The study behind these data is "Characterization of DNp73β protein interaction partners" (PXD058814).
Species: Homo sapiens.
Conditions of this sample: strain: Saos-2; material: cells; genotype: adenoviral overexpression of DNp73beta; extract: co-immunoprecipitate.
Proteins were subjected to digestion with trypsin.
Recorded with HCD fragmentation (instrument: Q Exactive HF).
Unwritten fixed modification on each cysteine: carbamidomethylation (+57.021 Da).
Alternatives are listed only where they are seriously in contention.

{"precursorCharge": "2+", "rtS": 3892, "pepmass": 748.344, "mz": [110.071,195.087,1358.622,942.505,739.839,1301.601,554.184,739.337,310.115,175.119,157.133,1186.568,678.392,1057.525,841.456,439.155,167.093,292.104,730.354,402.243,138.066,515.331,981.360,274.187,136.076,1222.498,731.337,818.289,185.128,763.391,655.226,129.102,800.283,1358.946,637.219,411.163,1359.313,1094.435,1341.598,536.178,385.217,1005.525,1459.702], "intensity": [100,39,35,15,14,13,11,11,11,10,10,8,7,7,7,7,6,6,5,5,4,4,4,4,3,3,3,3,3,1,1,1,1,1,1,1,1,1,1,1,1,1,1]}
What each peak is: 110.071 -> H immonium, 136.076 -> Y immonium, 167.093 -> a2, 175.119 -> y1, 195.087 -> b2, 274.187 -> y2, 292.104 -> b3-H2O, 310.115 -> b3, 385.217 -> y3-NH3, 402.243 -> y3, 411.163 -> a4, 439.155 -> b4, 515.331 -> y4, 536.178 -> b5-H2O, 554.184 -> b5, 637.219 -> b6-H2O, 655.226 -> b6, 678.392 -> y5, 739.337 -> prec-H2O^2+, 739.839 -> prec-NH3^2+, 800.283 -> b7-H2O, 818.289 -> b7, 841.456 -> y6, 942.505 -> y7, 981.360 -> b8, 1057.525 -> y8, 1094.435 -> b9, 1186.568 -> y9, 1222.498 -> b10, 1301.601 -> y10, 1341.598 -> y11-NH3, 1358.622 -> y11
First choice: HGDEDTYYLQVR
Assignment confidence: very high, 99%
Modified residues: none; Molecular formula: C65H94N18O23; Monoisotopic mass: 1494.6739 Da; Intensity explained: 91%; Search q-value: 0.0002; Source protein: Tumor protein p73 (TP73, O15350); Location: 349-360; Organism: Homo sapiens; Observed mass: 1494.673 Da; Residues the ladder does not order: none